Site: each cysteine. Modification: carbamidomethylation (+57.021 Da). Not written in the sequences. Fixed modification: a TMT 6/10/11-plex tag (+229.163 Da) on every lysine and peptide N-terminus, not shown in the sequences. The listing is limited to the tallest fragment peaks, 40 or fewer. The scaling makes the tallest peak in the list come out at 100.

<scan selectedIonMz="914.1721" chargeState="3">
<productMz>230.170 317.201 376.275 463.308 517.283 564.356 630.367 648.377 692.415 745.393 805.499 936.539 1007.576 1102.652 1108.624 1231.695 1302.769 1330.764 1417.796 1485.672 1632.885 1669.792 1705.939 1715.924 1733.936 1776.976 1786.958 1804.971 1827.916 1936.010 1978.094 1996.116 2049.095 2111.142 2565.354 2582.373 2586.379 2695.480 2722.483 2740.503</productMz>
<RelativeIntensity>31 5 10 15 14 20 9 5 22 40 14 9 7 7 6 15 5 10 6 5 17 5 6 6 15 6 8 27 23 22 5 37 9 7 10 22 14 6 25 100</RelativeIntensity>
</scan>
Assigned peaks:
y1 +K: 376.275
y2 +S: 463.308
y3 +T: 564.356
y4 +Q: 692.415
y5 +I: 805.499
y6 +M: 936.539
y7 +A: 1007.576
y8 +T: 1108.624
y14: 1996.116
y15 +N[Deamidated]: 2111.142
b1 +S: 317.201
b3 +AE: 517.283
b4 +L: 630.367
b5 +N[Deamidated]: 745.393
b6 +K: 1102.652
b7 +E: 1231.695
b8 +V: 1330.764
b9 +S: 1417.796
b11 +TN: 1632.885
b12 +T: 1733.936
b13 +A: 1804.971
b14 +M: 1936.010
b15 +I: 2049.095
y14-H2O: 1978.094
b12-H2O: 1715.924
b13-H2O: 1786.958
a8: 1302.769
a12: 1705.939
a13: 1776.976
p: 2740.503
tag ion: 230.170
Ranking:
#1 SAELN[Deamidated]KEVSTNTAMIQTSK - 99%
Mods: deamidation on N5
Elemental formula: C108[13C]12H205N26[15N]3O40S
Calculated mass: 2739.4933 Da
Precursor mass error: +0.4 ppm
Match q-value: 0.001
Taxon: Homo sapiens
Order taken from the database: A2-E3, T10-N11

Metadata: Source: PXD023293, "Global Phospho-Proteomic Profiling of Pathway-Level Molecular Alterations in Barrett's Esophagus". This sample is of Homo sapiens origin. Experimental condition: material: esophageal biopsy; multiplexed: Barrett's esophagus, paired adjacent normal and non-Barrett's control biopsies. Digestion: trypsin. Spectrometer: Q Exactive HF-X. Note that fragments of known charge are reported as if singly charged.